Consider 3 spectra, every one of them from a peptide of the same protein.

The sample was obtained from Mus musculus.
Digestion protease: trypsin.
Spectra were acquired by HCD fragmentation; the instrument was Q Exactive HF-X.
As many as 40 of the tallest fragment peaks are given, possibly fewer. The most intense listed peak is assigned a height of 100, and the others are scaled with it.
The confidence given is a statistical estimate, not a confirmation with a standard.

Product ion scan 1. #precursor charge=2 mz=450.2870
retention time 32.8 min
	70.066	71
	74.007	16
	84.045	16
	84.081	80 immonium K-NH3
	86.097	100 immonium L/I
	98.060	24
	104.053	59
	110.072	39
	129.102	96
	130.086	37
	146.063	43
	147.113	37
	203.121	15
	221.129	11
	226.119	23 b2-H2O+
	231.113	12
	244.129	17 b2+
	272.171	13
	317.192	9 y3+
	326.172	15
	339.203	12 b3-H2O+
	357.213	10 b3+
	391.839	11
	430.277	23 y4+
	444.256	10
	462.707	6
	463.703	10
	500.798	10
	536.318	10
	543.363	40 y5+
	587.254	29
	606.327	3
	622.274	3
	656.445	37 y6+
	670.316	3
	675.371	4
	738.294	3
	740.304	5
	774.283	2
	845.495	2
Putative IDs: {"DKLLIAAR": "98%"}

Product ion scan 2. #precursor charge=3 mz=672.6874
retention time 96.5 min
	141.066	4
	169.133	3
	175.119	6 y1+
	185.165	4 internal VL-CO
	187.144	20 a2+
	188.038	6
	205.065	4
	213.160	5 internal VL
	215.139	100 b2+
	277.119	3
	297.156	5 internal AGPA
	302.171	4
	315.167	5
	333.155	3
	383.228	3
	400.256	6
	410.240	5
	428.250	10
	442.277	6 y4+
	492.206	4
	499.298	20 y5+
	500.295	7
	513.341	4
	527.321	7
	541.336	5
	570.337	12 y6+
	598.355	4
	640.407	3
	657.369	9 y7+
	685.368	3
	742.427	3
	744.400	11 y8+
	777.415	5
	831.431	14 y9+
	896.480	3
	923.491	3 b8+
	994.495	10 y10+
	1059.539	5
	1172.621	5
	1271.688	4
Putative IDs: {"TLFGVLYEVYSSSAGPAVR": "99%"}

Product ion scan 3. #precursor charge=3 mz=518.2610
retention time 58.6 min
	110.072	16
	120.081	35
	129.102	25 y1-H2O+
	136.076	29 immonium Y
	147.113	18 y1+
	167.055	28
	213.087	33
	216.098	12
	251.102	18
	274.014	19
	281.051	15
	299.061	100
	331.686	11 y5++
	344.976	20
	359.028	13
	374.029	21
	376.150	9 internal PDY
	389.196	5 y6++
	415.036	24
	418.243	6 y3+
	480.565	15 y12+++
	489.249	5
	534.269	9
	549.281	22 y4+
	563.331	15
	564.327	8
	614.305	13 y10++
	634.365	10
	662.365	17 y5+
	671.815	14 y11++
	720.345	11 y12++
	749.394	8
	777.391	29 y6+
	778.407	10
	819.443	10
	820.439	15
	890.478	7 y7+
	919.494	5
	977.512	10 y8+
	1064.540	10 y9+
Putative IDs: {"LPDYSSIDIMRDK": "99%"}

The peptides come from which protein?
E3 ubiquitin-protein ligase TRIP12 (Trip12, G5E870).